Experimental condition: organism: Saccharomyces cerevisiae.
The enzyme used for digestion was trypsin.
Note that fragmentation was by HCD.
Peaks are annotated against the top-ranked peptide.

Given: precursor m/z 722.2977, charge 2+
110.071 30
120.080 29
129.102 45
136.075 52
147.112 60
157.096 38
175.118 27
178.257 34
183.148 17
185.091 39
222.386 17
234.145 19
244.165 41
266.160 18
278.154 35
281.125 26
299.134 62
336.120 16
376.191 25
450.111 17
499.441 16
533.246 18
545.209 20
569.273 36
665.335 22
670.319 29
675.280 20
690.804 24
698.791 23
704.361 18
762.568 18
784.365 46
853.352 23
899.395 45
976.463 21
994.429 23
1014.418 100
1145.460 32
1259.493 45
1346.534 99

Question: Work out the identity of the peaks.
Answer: 147.112 y1+ +K | 278.154 y2+ +M | 569.273 y5+ +SGF | 670.319 y6+ +T | 784.365 y7+ +N | 899.395 y8+ +D | 1014.418 y9+ +D | 1145.460 y10+ +M | 1259.493 y11+ +N | 1346.534 y12+ +S | 185.091 b2+ +PS | 299.134 b3+ +N | 545.209 b5+ +MD | 129.102 y1-H2O+ | 281.125 b3-H2O+ | 157.096 a2+ | 120.080 imm F

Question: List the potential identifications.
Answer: PSNMDDNTSGFMK (firm, 99%)